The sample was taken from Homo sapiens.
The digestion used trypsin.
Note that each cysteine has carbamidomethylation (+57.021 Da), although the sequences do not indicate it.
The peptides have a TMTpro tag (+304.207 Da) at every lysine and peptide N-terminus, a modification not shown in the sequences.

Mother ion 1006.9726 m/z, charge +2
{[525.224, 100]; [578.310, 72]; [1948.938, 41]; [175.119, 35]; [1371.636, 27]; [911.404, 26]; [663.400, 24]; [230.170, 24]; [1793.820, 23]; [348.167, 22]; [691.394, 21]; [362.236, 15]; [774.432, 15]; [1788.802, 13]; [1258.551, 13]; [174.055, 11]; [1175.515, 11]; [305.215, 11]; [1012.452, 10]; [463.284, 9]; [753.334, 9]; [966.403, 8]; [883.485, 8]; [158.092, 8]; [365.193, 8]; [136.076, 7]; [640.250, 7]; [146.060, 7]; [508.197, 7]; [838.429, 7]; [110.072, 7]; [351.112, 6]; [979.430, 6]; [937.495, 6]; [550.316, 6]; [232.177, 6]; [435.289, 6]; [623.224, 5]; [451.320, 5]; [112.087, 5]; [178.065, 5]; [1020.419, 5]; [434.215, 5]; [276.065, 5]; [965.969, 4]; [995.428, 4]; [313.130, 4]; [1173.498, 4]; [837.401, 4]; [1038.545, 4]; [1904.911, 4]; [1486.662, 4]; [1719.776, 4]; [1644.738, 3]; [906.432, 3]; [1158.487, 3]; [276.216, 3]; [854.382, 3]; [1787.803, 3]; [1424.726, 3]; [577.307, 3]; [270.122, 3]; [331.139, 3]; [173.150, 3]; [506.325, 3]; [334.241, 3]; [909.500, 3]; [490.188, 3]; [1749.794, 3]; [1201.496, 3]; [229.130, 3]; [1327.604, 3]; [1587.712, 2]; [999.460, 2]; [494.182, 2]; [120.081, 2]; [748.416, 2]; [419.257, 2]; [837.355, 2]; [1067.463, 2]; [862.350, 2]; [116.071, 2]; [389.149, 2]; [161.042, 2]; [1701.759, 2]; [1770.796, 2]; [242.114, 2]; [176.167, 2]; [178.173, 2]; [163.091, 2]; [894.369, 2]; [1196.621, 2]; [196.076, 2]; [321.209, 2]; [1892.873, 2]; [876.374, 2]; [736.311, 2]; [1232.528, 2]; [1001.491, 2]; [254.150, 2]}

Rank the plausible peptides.
GTDIM[Oxidation]YTGTLDCW[Trp->Kynurenin]R (0.90)

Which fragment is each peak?
R-17 immonium (112.087), Y immonium (136.076), y1-17 (158.092), y1 (175.119), internal-DC (276.065), tag ion (305.215), a1 (334.241), y2-17 (348.167), internal-CW[Trp->Kynurenin] (351.112), b1 (362.236), y2 (365.193), internal-LDC (389.149), a2 (435.289), b2 (463.284), y3-17 (508.197), y3 (525.224), a3 (550.316), b3 (578.310), y4-17 (623.224), y4 (640.250), a4 (663.400), b4 (691.394), y5-17 (736.311), y5 (753.334), b5-64 (774.432), y6-17 (837.355), b5 (838.429), y6 (854.382), y7-17 (894.369), y7 (911.404), b6-64 (937.495), y8-17 (995.428), b6 (1001.491), y8 (1012.452), b7-64 (1038.545), y9-17 (1158.487), y9 (1175.515), y10-64 (1258.551), y11-64 (1371.636), b11-64 (1424.726), y12-64 (1486.662), y13-64 (1587.712)

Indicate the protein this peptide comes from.
ADP/ATP translocase 2 (SLC25A5, P05141), residues 246 to 259.

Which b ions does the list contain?
b1, b2, b3, b4, b5 and b6.

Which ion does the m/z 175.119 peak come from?
It is y1 at m/z 175.119: the last residue (R), charge 1+.

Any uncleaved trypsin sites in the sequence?
It has none.